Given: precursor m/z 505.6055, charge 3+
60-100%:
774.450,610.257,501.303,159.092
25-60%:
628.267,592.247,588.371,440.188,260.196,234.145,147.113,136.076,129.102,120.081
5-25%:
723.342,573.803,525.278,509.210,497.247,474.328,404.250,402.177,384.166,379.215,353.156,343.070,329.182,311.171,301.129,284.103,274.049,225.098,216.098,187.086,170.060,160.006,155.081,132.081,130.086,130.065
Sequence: NTHSSTIWNTIIK (confident, 99%)
Modified residues: none | Calculated mass: 1513.7889 Da | Matched intensity: 58% | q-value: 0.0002 | From protein: Pheromone a factor receptor (STE3, P06783) | Location: 243-255 | Precursor neutral mass: 1513.795 Da | Residues the ladder does not order: N1-T2, S5-T6, T10-I11
Identified fragments: {"129.102": "y1-18", "130.086": "y1-17", "147.113": "y1", "159.092": "imm(W)", "216.098": "b2", "225.098": "internal-HS", "260.196": "y2", "301.129": "internal-WN", "311.171": "internal-NTI-18", "329.182": "internal-NTI", "353.156": "b3", "379.215": "y6-17^2+", "384.166": "internal-WNT-18", "402.177": "internal-WNT", "440.188": "b4", "474.328": "y4", "509.210": "b5-18", "588.371": "y5", "610.257": "b6-18", "628.267": "b6", "723.342": "b7-18", "774.450": "y6"}

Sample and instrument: Organism: Saccharomyces cerevisiae. Conditions of this sample: strain: BY4742 derivative; material: purified oligosaccharyltransferase complex; genotype: OST3 complex only (ost6 deletion, OST3 overexpression, OST4-1D4 tag); extract: tryptic peptides, EndoH deglycosylated. The protease here was trypsin. Tandem mass spectra were obtained on Q Exactive by means of HCD fragmentation.